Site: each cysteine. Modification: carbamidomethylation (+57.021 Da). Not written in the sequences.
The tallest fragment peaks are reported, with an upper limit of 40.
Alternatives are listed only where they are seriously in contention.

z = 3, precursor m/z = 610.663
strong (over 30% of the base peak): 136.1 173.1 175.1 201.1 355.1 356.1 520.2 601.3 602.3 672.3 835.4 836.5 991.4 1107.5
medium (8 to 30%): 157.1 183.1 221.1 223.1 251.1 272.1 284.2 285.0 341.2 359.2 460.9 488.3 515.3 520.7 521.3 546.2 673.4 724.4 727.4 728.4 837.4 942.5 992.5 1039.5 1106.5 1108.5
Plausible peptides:
* SIAIGNPADGVYALELAR - 99%
Theoretical neutral mass: 1828.9683 Da | Matched intensity: 51% | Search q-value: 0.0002 | Protein match: Threonine synthase (Tery_4348, Q10WN4) | Protein's organism: Trichodesmium erythraeum | Measured neutral mass: 1828.967 Da
Peak labels:
136.1	Imm-Y
157.1	y1-H2O
173.1	a2
175.1	y1
183.1	b2-H2O
201.1	b2
272.1	b3
341.2	y3-H2O
359.2	y3
488.3	y4
601.3	y5
672.3	y6
673.4	y6 M+1
724.4	b8
727.4	b15-H2O++
835.4	y7
991.4	y9
992.5	y9 M+1
1106.5	y10

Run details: Derived from Trichodesmium erythraeum IMS101. The sample: strain: IMS101. The sample was digested using trypsin. The instrument in this experiment was Orbitrap Fusion. The fragment scans are low resolution (about ±0.5 m/z).